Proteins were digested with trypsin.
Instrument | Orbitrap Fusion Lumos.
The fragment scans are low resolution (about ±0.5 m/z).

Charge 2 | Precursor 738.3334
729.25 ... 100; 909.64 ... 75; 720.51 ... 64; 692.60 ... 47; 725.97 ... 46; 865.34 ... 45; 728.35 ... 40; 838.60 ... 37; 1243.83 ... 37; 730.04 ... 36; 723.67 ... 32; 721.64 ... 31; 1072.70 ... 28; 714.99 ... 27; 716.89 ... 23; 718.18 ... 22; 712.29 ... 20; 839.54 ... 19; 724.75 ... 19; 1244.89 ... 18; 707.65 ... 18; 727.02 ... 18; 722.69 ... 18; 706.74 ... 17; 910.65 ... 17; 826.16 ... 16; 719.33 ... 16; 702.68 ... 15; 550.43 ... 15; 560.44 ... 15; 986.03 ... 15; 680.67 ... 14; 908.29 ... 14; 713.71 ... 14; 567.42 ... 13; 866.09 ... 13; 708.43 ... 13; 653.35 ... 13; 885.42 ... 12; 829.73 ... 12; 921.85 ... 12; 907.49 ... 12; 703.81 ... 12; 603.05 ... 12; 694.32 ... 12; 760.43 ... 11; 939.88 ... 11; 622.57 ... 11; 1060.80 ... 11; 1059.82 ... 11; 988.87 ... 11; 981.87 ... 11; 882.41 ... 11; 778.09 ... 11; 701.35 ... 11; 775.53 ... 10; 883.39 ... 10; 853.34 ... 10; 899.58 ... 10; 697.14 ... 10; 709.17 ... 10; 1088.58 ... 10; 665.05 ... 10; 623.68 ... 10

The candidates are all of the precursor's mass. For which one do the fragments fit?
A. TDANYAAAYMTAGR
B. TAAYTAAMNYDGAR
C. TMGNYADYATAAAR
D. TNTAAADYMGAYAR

TMGNYADYATAAAR, candidate C. Matched b and y ions stand at 4 for A, 1 for B, 9 for C and 2 for D.

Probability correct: 99%
Identified fragments: 560.44: y6, 723.67: y7, 838.60: y8, 909.64: y9, 1072.70: y10, 1243.83: y12, 622.57: y12²⁺, 567.42: b5, 1088.58: b10, 550.43: b5-NH3, 729.25: prec-H2O²⁺, 724.75: y7 isotope, 839.54: y8 isotope, 910.65: y9 isotope, 1244.89: y12 isotope